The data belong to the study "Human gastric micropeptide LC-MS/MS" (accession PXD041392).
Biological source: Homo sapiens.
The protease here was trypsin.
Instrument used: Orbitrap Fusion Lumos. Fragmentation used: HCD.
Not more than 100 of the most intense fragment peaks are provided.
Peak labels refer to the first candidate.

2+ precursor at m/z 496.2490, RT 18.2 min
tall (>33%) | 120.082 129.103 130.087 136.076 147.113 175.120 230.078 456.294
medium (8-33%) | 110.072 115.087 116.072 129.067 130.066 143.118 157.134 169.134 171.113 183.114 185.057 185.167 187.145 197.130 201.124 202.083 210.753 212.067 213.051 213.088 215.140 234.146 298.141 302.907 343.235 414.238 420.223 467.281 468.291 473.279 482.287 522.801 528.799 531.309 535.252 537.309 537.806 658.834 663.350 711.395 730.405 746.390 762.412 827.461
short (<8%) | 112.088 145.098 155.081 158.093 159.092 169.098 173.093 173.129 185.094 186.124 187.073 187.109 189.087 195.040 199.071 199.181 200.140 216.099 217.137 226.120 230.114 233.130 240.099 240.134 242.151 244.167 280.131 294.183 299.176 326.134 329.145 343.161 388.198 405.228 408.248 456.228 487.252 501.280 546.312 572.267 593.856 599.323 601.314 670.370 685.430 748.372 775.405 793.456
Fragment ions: 129.103 (y1-H2O) | 130.087 (y1-NH3) | 147.113 (y1) | 159.092 (Imm-W) | 202.083 (a2) | 212.067 (b2-H2O) | 213.051 (b2-NH3) | 230.078 (b2) | 234.146 (y2) | 329.145 (b3) | 420.223 (y3) | 535.252 (y4) | 572.267 (b5) | 663.350 (y5) | 762.412 (y6)
Proposed peptide: DNVKDWSK
Confidence: 99%
Modified residues: none | Molecular formula: C43H66N12O15 | Monoisotopic mass: 990.4771 Da | Intensity explained: 29% | Backbone bonds with an ion: 6 of 7 | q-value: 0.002 | Protein match: Triosephosphate isomerase (TPI1, P60174) | Cleavage: one end was not made by the enzyme | Stretches of unproven order: D1-N2